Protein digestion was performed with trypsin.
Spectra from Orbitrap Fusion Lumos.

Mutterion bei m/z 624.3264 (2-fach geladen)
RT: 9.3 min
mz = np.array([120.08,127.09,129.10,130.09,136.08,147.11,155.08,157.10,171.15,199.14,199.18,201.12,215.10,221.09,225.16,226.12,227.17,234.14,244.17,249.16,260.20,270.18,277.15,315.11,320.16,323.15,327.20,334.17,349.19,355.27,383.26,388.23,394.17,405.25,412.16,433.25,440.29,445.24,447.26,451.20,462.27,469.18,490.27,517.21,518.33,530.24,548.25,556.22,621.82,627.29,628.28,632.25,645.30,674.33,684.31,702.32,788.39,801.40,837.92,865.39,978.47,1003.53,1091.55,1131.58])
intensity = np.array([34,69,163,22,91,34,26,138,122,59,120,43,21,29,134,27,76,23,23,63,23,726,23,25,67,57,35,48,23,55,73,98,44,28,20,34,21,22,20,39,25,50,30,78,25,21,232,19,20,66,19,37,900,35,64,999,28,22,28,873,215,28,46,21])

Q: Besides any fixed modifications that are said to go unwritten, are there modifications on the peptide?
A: Yes, it bears carbamidomethylation on C10.

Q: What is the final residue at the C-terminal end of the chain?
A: It is lysine (K).

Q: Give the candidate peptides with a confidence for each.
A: GVLLYGPPGC(cam)SK
Estimated confidence: confident, 99%

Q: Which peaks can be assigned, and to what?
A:
127.09: int. GP-CO
129.10: a2
130.09: y1-NH3
136.08: imm(Y)
147.11: y1
155.08: int. GP
157.10: b2
199.18: int. LL-CO
221.09: int. YG
227.17: int. LL
234.14: y2
249.16: int. LY-CO
270.18: b3
277.15: int. LY
315.11: int. PGC(cam)
323.15: y6²⁺
334.17: int. LYG
355.27: a4
383.26: b4
394.17: y3
412.16: int. PPGC(cam)
447.26: int. LLYG
451.20: y4
530.24: y5-H2O
548.25: y5
627.29: y6-H2O
645.30: y6
684.31: y7-H2O
702.32: y7
865.39: y8
978.47: y9
1091.55: y10

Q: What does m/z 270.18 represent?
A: m/z: 270.18 | Ion: b3 | Description: the first 3 residues (GVL), charge 1+